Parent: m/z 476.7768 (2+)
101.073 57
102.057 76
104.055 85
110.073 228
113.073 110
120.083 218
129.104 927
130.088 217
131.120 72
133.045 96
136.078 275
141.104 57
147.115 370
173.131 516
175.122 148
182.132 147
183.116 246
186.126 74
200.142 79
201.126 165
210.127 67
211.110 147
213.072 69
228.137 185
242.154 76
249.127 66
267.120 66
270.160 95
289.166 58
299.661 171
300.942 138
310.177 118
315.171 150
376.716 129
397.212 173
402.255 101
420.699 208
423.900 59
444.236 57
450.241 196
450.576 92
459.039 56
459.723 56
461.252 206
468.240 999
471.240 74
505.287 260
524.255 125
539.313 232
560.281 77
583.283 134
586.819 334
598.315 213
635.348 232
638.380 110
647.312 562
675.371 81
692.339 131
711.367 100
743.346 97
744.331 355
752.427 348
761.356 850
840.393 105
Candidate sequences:
1. TVNVHINR, probability 98%
Modifications: none; Chemical formula: C40H69N15O12; Theoretical neutral mass: 951.5250 Da; Error: +14.7 ppm; Share of listed intensity explained: 22%; Cleavages seen: 6 of 7; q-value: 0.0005; Protein match: Heme response regulator HssR (RAK27_14855, A0AAW9K5T0); Taxon: Carnobacterium maltaromaticum; Residues the ladder does not order: T1-V2
Fragment assignments: 175.122 (y1); 289.166 (y2); 402.255 (y3); 539.313 (y4); 270.160 (y4++); 638.380 (y5); 752.427 (y6); 376.716 (y6++); 201.126 (b2); 315.171 (b3); 183.116 (b2-H2O); 397.212 (b4-NH3); 173.131 (a2); 110.073 (H immonium)

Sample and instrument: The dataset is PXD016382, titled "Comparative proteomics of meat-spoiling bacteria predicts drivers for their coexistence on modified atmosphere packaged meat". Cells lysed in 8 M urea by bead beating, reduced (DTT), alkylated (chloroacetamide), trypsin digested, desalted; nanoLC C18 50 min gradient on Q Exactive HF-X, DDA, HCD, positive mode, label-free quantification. Experimental condition: material: bacterial cells; medium: meat simulation medium; time: exponential growth phase. Peptides were generated by digestion with trypsin. Fragmentation by HCD; spectra measured on Q Exactive HF-X.